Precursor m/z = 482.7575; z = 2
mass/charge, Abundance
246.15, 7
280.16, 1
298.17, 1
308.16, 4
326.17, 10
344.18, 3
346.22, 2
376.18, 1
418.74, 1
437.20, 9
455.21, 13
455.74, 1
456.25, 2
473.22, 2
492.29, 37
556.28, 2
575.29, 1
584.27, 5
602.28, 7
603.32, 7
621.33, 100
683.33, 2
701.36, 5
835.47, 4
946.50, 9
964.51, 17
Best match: EK(hib)EFVAR
Assignment confidence: probable
Modified residues: hydroxyisobutyrylation on K2 | Monoisotopic mass: 963.5025 Da | Error: -2.2 ppm | Backbone bonds with an ion: 4 of 6 | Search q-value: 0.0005 | Source protein: Syntaxin-7 (Stx7, O70439) | Location: 115-121 | Precursor neutral mass: 963.500 Da
Fragment matches: {"246.15": "y2", "492.29": "y4", "621.33": "y5", "835.47": "y6", "344.18": "b2", "473.22": "b3", "603.32": "y5-H2O", "326.17": "b2-H2O", "455.21": "b3-H2O", "602.28": "b4-H2O", "701.36": "b5-H2O", "964.51": "p", "376.18": "int EFV"}

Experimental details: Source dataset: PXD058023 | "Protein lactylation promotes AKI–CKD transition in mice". Taxonomy: Mus musculus. Sample conditions: material: kidney. The protein sample was treated with trypsin for digestion. Data were collected on timsTOF Pro. Fragments with a clear isotope pattern were recalculated as singly charged ions.